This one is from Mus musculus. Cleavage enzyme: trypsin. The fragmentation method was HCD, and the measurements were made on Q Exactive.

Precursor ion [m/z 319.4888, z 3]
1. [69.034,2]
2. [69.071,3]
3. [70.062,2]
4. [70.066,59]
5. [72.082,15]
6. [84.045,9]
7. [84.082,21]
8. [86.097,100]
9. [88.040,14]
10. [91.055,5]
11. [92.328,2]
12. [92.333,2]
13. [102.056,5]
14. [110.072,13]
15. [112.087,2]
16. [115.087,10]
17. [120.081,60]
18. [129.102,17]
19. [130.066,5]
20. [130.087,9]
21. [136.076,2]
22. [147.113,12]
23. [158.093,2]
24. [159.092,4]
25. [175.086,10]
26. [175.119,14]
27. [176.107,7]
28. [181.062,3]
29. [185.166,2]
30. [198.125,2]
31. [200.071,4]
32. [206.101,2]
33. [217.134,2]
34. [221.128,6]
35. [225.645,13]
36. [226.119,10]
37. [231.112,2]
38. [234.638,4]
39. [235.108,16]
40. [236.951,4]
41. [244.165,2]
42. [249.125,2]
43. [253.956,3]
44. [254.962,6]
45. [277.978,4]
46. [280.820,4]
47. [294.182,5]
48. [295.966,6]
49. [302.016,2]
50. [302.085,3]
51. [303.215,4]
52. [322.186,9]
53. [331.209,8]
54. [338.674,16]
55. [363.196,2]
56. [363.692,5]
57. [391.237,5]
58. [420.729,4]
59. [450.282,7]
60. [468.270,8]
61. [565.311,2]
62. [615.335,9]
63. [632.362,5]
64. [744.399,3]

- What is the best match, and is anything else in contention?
  DFEDFRK
Probability correct: 98%

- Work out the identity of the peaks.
  84.045 -> Imm-E-H2O, 84.082 -> Imm-K-NH3, 88.040 -> a1, 102.056 -> Imm-E, 112.087 -> Imm-R-NH3, 120.081 -> Imm-F, 129.102 -> y1-H2O, 130.087 -> y1-NH3, 147.113 -> y1, 217.134 -> y3-NH3(2+), 225.645 -> y3(2+), 235.108 -> a2, 303.215 -> y2, 338.674 -> y5-H2O(2+), 450.282 -> y3, 565.311 -> y4

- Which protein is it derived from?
  Rac GTPase-activating protein 1 (Racgap1, Q9WVM1), residues 37 to 43.

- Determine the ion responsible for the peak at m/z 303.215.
  Peak m/z 303.215 -> y2: the last 2 residues (RK), charge 1+.

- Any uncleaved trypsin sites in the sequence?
  Missed after R6; count 1.

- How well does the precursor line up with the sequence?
  The expected m/z is 319.4873, making the error +4.8 ppm.